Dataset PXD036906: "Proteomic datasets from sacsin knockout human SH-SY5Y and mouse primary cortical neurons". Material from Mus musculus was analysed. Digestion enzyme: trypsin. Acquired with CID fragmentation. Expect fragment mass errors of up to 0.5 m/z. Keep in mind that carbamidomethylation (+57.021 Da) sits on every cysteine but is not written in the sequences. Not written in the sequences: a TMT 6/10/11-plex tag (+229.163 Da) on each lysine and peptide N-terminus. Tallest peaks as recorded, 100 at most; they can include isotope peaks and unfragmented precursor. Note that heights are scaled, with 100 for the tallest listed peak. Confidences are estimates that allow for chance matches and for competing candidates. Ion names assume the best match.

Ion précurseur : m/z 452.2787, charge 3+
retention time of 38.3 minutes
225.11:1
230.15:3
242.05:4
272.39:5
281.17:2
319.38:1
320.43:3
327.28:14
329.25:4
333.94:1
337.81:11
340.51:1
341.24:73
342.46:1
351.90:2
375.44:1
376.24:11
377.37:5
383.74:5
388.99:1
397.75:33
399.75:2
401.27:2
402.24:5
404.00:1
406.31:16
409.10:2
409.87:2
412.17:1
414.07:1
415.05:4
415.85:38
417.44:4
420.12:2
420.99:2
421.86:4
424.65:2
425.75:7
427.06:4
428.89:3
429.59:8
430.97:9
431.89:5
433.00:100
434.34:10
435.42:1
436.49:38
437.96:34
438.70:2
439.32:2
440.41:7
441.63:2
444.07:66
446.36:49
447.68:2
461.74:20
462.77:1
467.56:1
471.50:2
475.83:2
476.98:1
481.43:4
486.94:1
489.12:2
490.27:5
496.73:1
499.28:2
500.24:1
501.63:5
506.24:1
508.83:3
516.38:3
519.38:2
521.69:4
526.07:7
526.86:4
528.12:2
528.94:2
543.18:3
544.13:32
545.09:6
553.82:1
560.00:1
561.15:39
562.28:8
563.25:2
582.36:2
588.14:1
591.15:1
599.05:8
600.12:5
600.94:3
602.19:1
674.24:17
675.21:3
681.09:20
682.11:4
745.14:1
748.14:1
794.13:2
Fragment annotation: {"376.24": "y1 +K", "433.00": "y2 +G", "561.15": "y3 +Q", "674.24": "y4 +L", "337.81": "y4^2+", "406.31": "y5^2+ +H", "430.97": "b2 +SN", "544.13": "b3 +I", "681.09": "b4 +H", "341.24": "b4^2+", "397.75": "b5^2+ +L", "461.74": "b6^2+ +Q", "490.27": "b7^2+ +G", "446.36": "parent-H2O^3+", "545.09": "b3 isotope", "562.28": "y3 isotope", "675.21": "y4 isotope", "682.11": "b4 isotope"}
Best hit: SNIHLQGK
Certainty: high, 99%
Close rivals: nothing close
Modifications: only the fixed ones | Elemental formula: C54[13C]8H105N15[15N]2O16 | Precursor mass error: +0.6 ppm | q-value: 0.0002 | Source protein: Ryanodine receptor 2 (Ryr2, E9Q401) | Residues: 3510-3517 | Observed mass: 1353.814 Da | Residues whose order the peaks leave open: S1-N2